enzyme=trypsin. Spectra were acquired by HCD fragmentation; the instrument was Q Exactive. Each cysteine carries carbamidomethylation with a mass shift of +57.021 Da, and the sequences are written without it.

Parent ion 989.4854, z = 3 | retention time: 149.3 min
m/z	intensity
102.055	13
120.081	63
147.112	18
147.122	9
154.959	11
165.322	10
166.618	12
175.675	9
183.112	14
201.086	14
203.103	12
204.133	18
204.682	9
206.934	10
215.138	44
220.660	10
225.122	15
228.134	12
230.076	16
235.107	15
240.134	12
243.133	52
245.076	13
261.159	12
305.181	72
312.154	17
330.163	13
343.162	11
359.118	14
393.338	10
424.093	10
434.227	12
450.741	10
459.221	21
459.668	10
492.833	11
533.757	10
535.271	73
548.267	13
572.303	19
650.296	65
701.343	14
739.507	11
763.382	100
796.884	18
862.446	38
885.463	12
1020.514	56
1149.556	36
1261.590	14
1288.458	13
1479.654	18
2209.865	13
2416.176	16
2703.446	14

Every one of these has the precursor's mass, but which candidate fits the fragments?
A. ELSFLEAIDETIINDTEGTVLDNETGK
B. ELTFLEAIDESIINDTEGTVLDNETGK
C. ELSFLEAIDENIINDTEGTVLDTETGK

Pick C, ELSFLEAIDENIINDTEGTVLDTETGK.

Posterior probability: 0.99
Annotated peaks: 102.055 (a1) | 120.081 (F immonium) | 147.112 (y1) | 201.086 (int(EA)) | 204.133 (y2) | 215.138 (a2) | 225.122 (b2-18) | 228.134 (int(NI)) | 230.076 (int(ND)) | 235.107 (int(SF)) | 243.133 (b2) | 245.076 (int(DE)) | 261.159 (int(FL)) | 305.181 (y3) | 312.154 (b3-18) | 330.163 (b3) | 343.162 (int(IND)) | 359.118 (int(DEN)) | 434.227 (y4) | 459.221 (b4-18) | 535.271 (y5) | 572.303 (b5-18) | 650.296 (y6) | 701.343 (b6-18) | 763.382 (y7) | 796.884 (y15^2+) | 862.446 (y8) | 885.463 (b8-18) | 1020.514 (y10) | 1149.556 (y11) | 1261.590 (b11)